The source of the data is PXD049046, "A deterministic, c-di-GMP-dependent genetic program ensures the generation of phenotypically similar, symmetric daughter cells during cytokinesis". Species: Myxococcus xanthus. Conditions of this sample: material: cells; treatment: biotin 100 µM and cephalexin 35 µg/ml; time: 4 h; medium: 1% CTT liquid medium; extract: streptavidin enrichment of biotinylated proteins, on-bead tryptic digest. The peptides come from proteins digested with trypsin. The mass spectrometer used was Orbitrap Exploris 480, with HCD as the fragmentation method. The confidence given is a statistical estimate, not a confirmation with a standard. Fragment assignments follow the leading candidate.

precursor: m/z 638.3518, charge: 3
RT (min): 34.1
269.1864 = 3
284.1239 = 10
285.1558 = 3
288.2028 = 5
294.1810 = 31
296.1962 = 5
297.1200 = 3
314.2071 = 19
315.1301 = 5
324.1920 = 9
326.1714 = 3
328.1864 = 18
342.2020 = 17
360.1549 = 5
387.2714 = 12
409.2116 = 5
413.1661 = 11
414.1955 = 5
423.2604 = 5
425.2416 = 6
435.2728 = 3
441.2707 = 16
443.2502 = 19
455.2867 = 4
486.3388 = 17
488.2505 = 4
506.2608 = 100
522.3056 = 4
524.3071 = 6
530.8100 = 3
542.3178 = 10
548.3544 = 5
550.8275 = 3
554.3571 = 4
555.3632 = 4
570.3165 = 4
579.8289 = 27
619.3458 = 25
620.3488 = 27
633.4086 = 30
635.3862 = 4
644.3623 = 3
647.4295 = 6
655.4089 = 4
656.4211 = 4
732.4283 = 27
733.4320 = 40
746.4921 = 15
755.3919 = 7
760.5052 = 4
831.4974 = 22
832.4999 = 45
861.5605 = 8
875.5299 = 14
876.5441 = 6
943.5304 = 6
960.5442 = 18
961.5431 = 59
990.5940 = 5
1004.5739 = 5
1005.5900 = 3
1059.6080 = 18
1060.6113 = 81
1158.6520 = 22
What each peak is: 633.4086 is y5; 579.8289 is y10(2+); 1158.6520 is y10; 314.2071 is a3; 328.1864 is int(VVE); 342.2020 is b3; 486.3388 is y4; 441.2707 is b4; 746.4921 is y6; 875.5299 is y7; 387.2714 is y3; 413.1661 is int(PGEE); 284.1239 is int(PGE); 324.1920 is b3-H2O; 755.3919 is b7; 423.2604 is b4-H2O; 288.2028 is y2; 1004.5739 is y8; 315.1301 is int(EGQ); 414.1955 is int(VEGQ); 570.3165 is b5; 297.1200 is int(EGQ-H2O)
First choice: EIVVEGQPGEELFVVIR 0.99
Molecular formula: C87H141N21O27
Theoretical neutral mass: 1912.0306 Da
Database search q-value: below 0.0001
Probably co-isolated: TIVEVLIPDFK (2+), giving 294.1810 is y2; 443.2502 is b4; 506.2608 is y4; 542.3178 is b5; 619.3458 is y5; 732.4283 is y6; 831.4974 is y7; 960.5442 is y8; 1059.6080 is y9